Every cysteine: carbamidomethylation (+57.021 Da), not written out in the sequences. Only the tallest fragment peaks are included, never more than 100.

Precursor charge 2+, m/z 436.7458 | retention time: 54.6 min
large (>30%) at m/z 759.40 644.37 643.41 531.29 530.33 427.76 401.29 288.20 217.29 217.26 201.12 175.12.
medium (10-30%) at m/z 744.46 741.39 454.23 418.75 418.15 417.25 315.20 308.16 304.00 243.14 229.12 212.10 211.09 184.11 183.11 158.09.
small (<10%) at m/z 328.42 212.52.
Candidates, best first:
1. IDLNELR, strong, 95%
PTMs: none | Elemental formula: C37H65N11O13 | Monoisotopic mass: 871.4763 Da | Share of listed intensity explained: 42% | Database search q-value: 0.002 | Precursor neutral mass: 871.477 Da | Order not shown by the fragments: none
Assignments:
ion	m/z
y1-NH3	158.09
y1	175.12
a2	201.12
b2	229.12
int(EL)	243.14
y2	288.20
y3	417.25
y4	531.29
y5	644.37
y6-H2O	741.39
y6	759.40

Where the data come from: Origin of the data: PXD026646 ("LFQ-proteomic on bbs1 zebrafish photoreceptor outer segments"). Organism of origin: Danio rerio. The digesting enzyme was trypsin. Spectra were recorded on Q Exactive HF using HCD fragmentation.